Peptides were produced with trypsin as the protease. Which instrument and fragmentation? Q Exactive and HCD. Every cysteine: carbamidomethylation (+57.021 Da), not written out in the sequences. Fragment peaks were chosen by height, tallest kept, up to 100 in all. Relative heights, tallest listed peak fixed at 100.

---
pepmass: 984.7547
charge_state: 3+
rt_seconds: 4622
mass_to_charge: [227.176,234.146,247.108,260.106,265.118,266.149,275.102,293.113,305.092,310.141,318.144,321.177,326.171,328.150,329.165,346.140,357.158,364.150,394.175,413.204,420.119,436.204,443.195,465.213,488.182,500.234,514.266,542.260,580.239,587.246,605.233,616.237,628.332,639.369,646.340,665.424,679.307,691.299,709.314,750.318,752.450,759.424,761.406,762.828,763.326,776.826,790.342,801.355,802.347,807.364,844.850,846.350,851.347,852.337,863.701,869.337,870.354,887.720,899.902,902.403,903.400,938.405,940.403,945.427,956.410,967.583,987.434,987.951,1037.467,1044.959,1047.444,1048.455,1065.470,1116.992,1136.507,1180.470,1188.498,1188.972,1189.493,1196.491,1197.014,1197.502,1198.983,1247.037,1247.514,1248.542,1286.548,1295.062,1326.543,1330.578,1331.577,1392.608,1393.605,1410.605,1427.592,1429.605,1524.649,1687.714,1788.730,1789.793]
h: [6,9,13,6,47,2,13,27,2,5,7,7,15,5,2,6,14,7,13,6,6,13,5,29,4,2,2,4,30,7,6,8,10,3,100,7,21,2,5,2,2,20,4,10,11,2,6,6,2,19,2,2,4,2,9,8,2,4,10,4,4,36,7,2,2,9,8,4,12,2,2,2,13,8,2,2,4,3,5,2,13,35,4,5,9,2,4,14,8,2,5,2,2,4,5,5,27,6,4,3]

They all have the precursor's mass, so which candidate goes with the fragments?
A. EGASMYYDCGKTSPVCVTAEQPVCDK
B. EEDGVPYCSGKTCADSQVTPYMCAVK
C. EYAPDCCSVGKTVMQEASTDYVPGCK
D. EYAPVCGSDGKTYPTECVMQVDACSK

D, that is, EYAPVCGSDGKTYPTECVMQVDACSK. Counting the matched b and y ions gives 0 for A, 0 for B, 5 for C and 24 for D.

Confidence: high
Interpreted peaks: 234.15 y2, 394.18 y3, 465.21 y4, 580.24 y5, 679.31 y6, 807.36 y7, 938.41 y8, 1037.47 y9, 1197.50 y10, 1326.54 y11, 1427.59 y12, 1524.65 y13, 762.83 y13^2, 1687.71 y14, 1788.73 y15, 987.43 y17^2, 1044.96 y18^2, 1116.99 y20^2, 1197.01 y21^2, 1295.06 y23^2, 863.70 y23^3, 1330.58 y24^2, 293.11 b2, 364.15 b3, 763.33 b14^2, 790.34 y7-NH3, 1180.47 y10-NH3, 1188.50 y21-NH3^2, 1286.55 y23-NH3^2, 275.10 b2-H2O, 346.14 b3-H2O, 443.20 b4-H2O, 542.26 b5-H2O, 846.35 b8-H2O, 1247.51 b12-H2O, 1410.61 b13-H2O, 265.12 a2, 260.11 internal-VC, 305.09 internal-CGS, 310.14 internal-PTE-H2O, 328.15 internal-PTE, 357.16 internal-PVC, 420.12 internal-CGSD, 488.18 internal-PTEC, 587.25 internal-PTECV, 616.24 internal-PVCGSD